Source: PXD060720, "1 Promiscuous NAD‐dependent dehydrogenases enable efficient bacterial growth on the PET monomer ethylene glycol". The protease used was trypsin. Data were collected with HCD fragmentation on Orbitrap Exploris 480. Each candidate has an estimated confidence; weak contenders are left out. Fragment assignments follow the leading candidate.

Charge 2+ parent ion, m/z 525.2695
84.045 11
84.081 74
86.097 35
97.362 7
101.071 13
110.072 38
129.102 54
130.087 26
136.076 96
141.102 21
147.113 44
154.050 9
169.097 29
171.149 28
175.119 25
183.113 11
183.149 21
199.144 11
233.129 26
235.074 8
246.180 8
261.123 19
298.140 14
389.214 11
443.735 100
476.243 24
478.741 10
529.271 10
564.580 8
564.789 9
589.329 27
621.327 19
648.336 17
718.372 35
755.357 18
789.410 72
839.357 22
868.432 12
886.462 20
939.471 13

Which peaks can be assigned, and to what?
147.113 (y1 +K) | 389.214 (y4 +GGQ) | 476.243 (y5 +S) | 589.329 (y6 +L) | 718.372 (y7 +E) | 789.410 (y8 +A) | 886.462 (y9 +P) | 443.735 (y9++) | 261.123 (b2 +YP) | 129.102 (y1-H2O) | 130.087 (y1-NH3) | 233.129 (a2) | 141.102 (int(PA-CO)) | 169.097 (int(PA)) | 298.140 (int(PAE)) | 84.045 (E-H2O immonium) | 84.081 (K-NH3 immonium) | 86.097 (L/I immonium) | 101.071 (Q immonium) | 136.076 (Y immonium)

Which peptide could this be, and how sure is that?
YPAELSGGQK
Conf.: 90%